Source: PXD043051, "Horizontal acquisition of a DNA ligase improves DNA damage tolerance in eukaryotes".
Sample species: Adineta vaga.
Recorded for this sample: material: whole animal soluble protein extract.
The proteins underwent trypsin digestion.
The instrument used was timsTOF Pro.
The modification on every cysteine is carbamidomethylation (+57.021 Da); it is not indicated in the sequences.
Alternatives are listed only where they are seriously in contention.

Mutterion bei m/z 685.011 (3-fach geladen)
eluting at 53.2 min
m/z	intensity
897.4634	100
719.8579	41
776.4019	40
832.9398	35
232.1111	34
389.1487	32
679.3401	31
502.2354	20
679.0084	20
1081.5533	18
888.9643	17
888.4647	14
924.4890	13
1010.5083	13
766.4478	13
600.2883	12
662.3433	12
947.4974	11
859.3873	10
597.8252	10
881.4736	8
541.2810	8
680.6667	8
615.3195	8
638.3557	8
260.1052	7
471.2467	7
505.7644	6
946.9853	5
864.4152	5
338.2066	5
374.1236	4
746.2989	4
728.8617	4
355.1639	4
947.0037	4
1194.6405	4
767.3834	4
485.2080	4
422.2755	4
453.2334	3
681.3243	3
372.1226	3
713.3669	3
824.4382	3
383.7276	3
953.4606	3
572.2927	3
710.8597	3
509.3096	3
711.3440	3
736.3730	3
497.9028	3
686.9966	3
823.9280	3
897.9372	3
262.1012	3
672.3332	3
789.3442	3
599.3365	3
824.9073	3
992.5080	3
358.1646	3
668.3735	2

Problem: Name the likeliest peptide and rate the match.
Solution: CVELIDEIAEDKESFKK (near certain)

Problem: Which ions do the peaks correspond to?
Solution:
m/z 232.1111: a2
m/z 260.1052: b2
m/z 358.1646: int. IDE
m/z 383.7276: y6 2+
m/z 389.1487: b3
m/z 422.2755: y3
m/z 471.2467: int. ELID
m/z 502.2354: b4
m/z 505.7644: y8 2+
m/z 509.3096: y4
m/z 541.2810: y9 2+
m/z 597.8252: y10 2+
m/z 615.3195: b5
m/z 638.3557: y5
m/z 662.3433: y11 2+
m/z 679.0084: prec-H2O 3+
m/z 679.3401: prec-NH3 3+
m/z 710.8597: y12-H2O 2+
m/z 711.3440: y12-NH3 2+
m/z 719.8579: y12 2+
m/z 766.4478: y6
m/z 776.4019: y13 2+
m/z 823.9280: y14-H2O 2+
m/z 824.4382: y14-NH3 2+
m/z 832.9398: y14 2+
m/z 859.3873: b7
m/z 881.4736: y7
m/z 888.4647: y15-H2O 2+
m/z 888.9643: y15-H2O 2+ M+1
m/z 897.4634: y15 2+
m/z 947.0037: y16 2+
m/z 992.5080: y8-H2O
m/z 1010.5083: y8
m/z 1081.5533: y9
m/z 1194.6405: y10